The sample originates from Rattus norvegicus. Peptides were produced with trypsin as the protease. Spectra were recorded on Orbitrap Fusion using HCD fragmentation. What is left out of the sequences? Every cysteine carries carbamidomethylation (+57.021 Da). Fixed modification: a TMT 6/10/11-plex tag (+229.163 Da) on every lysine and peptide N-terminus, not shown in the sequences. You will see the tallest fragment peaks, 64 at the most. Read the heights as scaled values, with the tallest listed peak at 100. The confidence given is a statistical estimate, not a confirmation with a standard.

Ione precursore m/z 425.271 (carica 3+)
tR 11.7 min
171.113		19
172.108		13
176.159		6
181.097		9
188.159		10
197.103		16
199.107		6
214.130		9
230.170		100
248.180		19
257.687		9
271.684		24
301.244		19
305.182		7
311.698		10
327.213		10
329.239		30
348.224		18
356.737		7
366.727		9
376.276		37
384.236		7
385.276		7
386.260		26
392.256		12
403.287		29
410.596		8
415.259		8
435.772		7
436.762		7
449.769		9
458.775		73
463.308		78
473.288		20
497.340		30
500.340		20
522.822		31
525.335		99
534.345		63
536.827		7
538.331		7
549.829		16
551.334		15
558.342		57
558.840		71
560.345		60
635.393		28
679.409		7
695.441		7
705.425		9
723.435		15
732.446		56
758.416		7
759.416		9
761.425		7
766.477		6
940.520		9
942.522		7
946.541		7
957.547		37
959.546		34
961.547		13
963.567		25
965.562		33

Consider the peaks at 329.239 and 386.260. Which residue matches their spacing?
Delta = 57.021; match: glycine (G) (residue mass 57.021).

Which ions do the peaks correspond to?
cleaved tag: 230.170
b3^2+: 271.684
a1: 301.244
b4-17^2+: 311.698
b1: 329.239
y5^2+: 366.727
y1: 376.276
b2: 386.260
y6-18^2+: 435.772
b7^2+: 449.769
y2: 463.308
y7^2+: 473.288
b3-17: 525.335
y3: 534.345
y4: 635.393
b5-17: 723.435
y5: 732.446

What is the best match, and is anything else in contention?
VGRPTASK (0.99)